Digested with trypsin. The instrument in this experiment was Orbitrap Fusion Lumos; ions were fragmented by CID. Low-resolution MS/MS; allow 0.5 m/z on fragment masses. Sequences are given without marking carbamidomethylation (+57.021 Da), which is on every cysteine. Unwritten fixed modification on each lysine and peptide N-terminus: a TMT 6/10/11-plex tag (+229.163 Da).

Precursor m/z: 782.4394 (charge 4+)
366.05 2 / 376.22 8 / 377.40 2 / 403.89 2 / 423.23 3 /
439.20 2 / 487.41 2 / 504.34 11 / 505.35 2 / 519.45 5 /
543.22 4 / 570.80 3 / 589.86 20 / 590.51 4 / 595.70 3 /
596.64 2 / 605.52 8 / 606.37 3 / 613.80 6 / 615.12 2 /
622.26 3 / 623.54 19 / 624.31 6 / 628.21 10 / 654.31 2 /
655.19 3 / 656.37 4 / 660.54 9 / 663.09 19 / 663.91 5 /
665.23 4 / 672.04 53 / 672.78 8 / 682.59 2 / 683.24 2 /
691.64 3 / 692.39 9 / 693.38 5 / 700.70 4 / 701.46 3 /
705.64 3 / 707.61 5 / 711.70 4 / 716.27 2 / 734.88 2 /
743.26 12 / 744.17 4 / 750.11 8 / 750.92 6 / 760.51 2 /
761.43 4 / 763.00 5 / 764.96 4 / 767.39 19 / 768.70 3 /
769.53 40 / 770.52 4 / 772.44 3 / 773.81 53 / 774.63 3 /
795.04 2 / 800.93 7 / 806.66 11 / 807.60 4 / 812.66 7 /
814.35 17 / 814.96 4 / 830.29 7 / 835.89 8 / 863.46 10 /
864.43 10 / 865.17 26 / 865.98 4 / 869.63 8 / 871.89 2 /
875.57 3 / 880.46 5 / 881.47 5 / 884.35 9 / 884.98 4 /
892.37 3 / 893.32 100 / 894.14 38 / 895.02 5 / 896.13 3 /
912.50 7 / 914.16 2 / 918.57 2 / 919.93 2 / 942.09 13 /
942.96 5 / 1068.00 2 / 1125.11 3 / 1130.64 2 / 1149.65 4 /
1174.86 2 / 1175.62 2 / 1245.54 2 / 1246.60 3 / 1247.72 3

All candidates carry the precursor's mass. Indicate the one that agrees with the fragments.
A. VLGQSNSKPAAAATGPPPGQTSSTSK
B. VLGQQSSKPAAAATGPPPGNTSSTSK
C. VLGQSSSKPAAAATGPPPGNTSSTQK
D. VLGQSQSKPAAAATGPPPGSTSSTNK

C

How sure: confident
Peaks accounted for:
376.22 y(1)
377.40 y(1)+i
504.34 y(2)
505.35 y(2)+i
605.52 y(3)
606.37 y(3)+i
623.54 b(8)²⁺ or y(10)²⁺
672.04 b(9)²⁺ or y(11)²⁺
692.39 y(4)
693.38 y(4)+i
743.26 b(11)²⁺
814.35 b(13)²⁺
863.46 y(6)-NH3
864.43 b(14)²⁺
880.46 y(6)
893.32 b(15)²⁺ or y(17)²⁺